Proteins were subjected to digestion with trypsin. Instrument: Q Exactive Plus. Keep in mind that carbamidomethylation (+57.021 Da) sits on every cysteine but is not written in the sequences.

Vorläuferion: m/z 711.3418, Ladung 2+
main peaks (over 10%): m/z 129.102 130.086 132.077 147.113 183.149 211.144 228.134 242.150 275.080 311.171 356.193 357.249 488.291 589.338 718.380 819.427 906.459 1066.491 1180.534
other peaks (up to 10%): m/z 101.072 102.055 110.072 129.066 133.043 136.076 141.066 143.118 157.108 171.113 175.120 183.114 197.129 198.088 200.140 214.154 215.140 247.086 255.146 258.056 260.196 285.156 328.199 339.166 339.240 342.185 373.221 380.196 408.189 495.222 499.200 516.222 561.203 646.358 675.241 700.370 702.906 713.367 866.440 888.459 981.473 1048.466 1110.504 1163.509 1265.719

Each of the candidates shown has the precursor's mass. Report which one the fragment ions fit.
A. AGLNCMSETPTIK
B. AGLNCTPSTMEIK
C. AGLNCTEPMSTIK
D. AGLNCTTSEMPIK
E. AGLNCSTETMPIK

Answer: E, AGLNCSTETMPIK. Looking at matched b and y ions, we get 9 for A, 9 for B, 9 for C, 11 for D and 14 for E.

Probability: 99%
Fragment annotation: 357.249 = y3; 906.459 = y8; 1066.491 = y9; 1180.534 = y10; 147.113 = y1; 819.427 = y7; 589.338 = y5; 356.193 = b4; 488.291 = y4; 242.150 = b3; 275.080 = NC internal; 718.380 = y6; 130.086 = y1-NH3; 129.102 = y1-H2O; 228.134 = LN internal; 211.144 = PI internal; 183.149 = PI-CO internal; 285.156 = GLN internal; 339.166 = b4-NH3; 143.118 = GL-CO internal; 1163.509 = y10-NH3; 171.113 = GL internal; 516.222 = b5; 260.196 = y2; 129.066 = b2; 133.043 = C(cam) immonium; 101.072 = a2; 342.185 = MPI internal; 328.199 = a4; 247.086 = NC-CO internal; 339.240 = y3-H2O; 200.140 = LN-CO internal; 214.154 = a3; 102.055 = E immonium; 499.200 = b5-NH3; 700.370 = y6-H2O